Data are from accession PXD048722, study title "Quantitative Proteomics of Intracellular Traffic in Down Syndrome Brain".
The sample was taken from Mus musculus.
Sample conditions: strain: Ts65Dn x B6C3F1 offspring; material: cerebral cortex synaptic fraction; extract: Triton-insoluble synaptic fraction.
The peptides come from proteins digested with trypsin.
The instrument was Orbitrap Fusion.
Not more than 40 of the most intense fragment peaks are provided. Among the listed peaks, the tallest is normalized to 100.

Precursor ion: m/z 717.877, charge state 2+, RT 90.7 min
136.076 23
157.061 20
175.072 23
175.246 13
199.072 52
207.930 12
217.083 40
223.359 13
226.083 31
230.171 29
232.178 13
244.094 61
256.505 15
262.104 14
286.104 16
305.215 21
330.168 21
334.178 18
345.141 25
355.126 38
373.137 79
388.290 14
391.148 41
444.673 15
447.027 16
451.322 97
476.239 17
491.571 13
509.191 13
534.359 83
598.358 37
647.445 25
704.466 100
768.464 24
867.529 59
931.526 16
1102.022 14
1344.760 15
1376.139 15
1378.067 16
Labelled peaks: [(451.322, "y1"), (598.358, "y2"), (768.464, "y4"), (931.526, "y5"), (175.072, "b2"), (262.104, "b3"), (391.148, "b4"), (534.359, "y2-CH4SO"), (647.445, "y3-CH4SO"), (704.466, "y4-CH4SO"), (867.529, "y5-CH4SO"), (157.061, "b2-H2O"), (244.094, "b3-H2O"), (373.137, "b4-H2O"), (330.168, "internal SEI"), (334.178, "internal IYG"), (136.076, "imm(Y)"), (305.215, "cleaved tag")]
Suggested sequence: SSSEIYGLM[+15.9949]K[+304.2071]
Confidence: very high
Modifications: oxidation on M9 and a TMTpro tag on K10; Elemental formula: C56[13C]7H104N12[15N]2O21S; Calculated monoisotopic mass: 1433.7397 Da; Matched intensity: 63%; Bond coverage: 7 of 9; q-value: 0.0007; Protein: Glycerol kinase (Gk, Q64516); Residues: 235-244; Organism: Mus musculus; Observed mass: 1433.739 Da